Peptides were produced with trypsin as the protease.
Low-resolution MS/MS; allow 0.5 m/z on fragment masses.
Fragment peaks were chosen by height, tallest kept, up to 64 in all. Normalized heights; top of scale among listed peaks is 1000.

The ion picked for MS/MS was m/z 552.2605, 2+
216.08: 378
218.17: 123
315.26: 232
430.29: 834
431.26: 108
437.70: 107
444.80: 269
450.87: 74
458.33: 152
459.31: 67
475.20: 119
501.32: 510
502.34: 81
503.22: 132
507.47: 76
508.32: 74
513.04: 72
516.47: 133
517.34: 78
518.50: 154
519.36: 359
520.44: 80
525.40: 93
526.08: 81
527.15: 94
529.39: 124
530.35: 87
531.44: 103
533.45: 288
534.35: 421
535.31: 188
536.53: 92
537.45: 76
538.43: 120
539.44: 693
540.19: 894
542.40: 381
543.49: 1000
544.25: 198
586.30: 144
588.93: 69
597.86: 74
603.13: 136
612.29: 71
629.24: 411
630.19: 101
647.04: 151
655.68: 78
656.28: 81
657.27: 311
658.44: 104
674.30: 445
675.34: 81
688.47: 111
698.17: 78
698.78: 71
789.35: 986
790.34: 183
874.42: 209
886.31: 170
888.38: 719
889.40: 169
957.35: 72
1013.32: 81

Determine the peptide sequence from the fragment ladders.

Given a precursor m/z of 552.2605 and a charge of 2+, the neutral mass equals 1102.506 Da.

y-ion series, C-terminus onward, starting at 19.018 (water plus a proton):
y2 218.17: +199.15 = perhaps A + K/Q (order unknown)
y4 430.29: +212.12 = perhaps D + P, or L/I + V (order unknown)
y5 501.32: +71.03 = A
y6 629.24: +127.92 = K/Q
y7 789.35: +160.11 = C(+57.02)
y8 888.38: +99.03 = V
What is left from the last y ion to MH+: 215.13 = perhaps K/Q + S, or N + T (order unknown)

With a proton (1.007) as the starting point, the b ladder from the N-terminus reads:
b2 216.08: +215.07 = perhaps K/Q + S, or N + T (order unknown)
b4 475.20: +259.12 = perhaps C(+57.02) + V, or K/Q + M (order unknown)
b5 603.13: +127.93 = K/Q
b6 674.30: +71.17 = A
b8 886.31: +212.01 = perhaps D + P, or L/I + V (order unknown)
b9 957.35: +71.04 = A
Delta (MH+ - H2O - last b): 128.15 = K/Q

Reading, N- to C-terminus: (215.07 Da)VC[Carbamidomethyl](K/Q)A(212.01 Da)A(K/Q) (unresolved stretches are given as masses).

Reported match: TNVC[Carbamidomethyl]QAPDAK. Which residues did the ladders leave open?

The gap of 215.07 is TN, calculated 215.091.
The gap of 212.01 is PD, calculated 212.080.
Whole peptide: calculated 1102.508 Da, measured 1102.506.

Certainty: 99%
Interpreted peaks:
m/z 216.08: b2
m/z 218.17: y2
m/z 430.29: y4
m/z 431.26: y4+i
m/z 444.80: y8²⁺
m/z 458.33: b4-NH3
m/z 475.20: b4
m/z 501.32: y5
m/z 502.34: y5+i
m/z 543.49: prec-H2O²⁺
m/z 586.30: b5-NH3
m/z 603.13: b5
m/z 612.29: y6-NH3
m/z 629.24: y6
m/z 630.19: y6+i
m/z 656.28: b6-H2O
m/z 674.30: b6
m/z 675.34: b6+i
m/z 789.35: y7
m/z 790.34: y7+i
m/z 886.31: b8
m/z 888.38: y8
m/z 889.40: y8+i
m/z 957.35: b9